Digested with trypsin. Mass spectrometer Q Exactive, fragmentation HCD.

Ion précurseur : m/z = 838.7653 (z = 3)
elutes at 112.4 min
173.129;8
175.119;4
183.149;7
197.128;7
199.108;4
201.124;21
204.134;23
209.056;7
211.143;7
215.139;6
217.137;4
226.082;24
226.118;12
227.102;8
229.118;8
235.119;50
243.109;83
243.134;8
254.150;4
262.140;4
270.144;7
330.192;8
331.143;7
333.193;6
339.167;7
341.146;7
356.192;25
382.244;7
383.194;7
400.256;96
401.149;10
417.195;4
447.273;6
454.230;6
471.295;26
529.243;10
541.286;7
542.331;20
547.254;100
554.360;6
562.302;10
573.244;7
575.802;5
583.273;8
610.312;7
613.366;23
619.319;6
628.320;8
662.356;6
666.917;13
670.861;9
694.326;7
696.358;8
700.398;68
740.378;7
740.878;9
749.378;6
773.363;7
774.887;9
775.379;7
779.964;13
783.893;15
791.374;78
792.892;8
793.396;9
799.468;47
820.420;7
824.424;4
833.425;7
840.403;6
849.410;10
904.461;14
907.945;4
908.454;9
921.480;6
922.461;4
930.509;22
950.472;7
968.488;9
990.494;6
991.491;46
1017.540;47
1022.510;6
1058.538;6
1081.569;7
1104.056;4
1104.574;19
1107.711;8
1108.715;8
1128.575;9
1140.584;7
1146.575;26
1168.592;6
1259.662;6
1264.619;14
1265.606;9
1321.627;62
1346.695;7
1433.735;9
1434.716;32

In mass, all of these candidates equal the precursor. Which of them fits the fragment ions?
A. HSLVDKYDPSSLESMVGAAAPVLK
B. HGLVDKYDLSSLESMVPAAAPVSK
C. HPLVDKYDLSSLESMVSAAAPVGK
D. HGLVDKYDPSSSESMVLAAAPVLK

It is C, HPLVDKYDLSSLESMVSAAAPVGK. Matches (b and y ions) = 0 for A, 2 for B, 26 for C and 1 for D.

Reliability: 99%
Ions assigned: {"204.13": "y(2) +GK", "400.26": "y(4) +PV", "471.30": "y(5) +A", "542.33": "y(6) +A", "613.37": "y(7) +A", "700.40": "y(8) +S", "799.47": "y(9) +V", "930.51": "y(10) +M", "1017.54": "y(11) +S", "1146.58": "y(12) +E", "1259.66": "y(13) +L", "1346.70": "y(14) +S", "1433.74": "y(15) +S", "1140.58": "y(22)^2", "235.12": "b(2) +HP", "447.27": "b(4) +LV", "562.30": "b(5) +D", "968.49": "b(8) +KYD", "1081.57": "b(9) +L", "541.29": "b(9)^2", "1168.59": "b(10) +S", "628.32": "b(11)^2 +S", "749.38": "b(13)^2 +LE", "792.89": "b(14)^2 +S", "907.95": "b(16)^2 +MV", "1022.51": "b(19)^2 +SAA", "382.24": "y(4)-H2O", "1128.58": "y(12)-H2O", "330.19": "b(3)-H2O", "950.47": "b(8)-H2O", "575.80": "b(10)-H2O^2", "619.32": "b(11)-H2O^2", "740.38": "b(13)-H2O^2", "740.88": "b(13)-NH3^2", "783.89": "b(14)-H2O^2", "849.41": "b(15)-H2O^2", "173.13": "int LS-CO", "183.15": "int PL-CO", "197.13": "int PV", "201.12": "int LS", "211.14": "int PL", "215.14": "int LE-CO", "229.12": "int DL", "243.13": "int LE", "254.15": "int PVG", "417.20": "int SSLE", "793.40": "b(14)^2 13C"}